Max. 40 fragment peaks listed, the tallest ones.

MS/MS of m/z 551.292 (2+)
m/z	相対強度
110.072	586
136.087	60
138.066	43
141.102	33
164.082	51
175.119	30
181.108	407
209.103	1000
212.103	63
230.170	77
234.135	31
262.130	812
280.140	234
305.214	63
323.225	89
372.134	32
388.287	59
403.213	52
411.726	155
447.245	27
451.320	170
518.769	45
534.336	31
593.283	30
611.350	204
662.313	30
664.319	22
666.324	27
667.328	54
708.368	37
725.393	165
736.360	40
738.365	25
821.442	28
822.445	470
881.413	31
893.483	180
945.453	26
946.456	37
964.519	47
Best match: HAAPNC[+57.0215]K[+304.2071], 0.99
Share of listed intensity explained: 84%
Bonds covered: 6 of 6
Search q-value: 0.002
Residues whose order the peaks leave open: none
Peaks accounted for:
- imm(H), 110.07
- a2, 181.11
- b2, 209.10
- PN internal, 212.10
- b3-H2O, 262.13
- b3, 280.14
- whole tag, 305.21
- PNC[+57.0215] internal, 372.13
- y4-NH3++, 403.21
- y4++, 411.73
- y5++, 447.25
- y1, 451.32
- y2, 611.35
- y3-NH3, 708.37
- y3, 725.39
- y4, 822.45
- y5, 893.48
- y6, 964.52

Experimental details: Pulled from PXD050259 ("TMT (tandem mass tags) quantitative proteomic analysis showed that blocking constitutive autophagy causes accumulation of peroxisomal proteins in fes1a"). The material is from Arabidopsis thaliana. Conditions of this sample: material: seedlings; medium: MS solid medium. The protein sample was treated with trypsin for digestion. MS instrument: Q Exactive HF | fragmentation: HCD.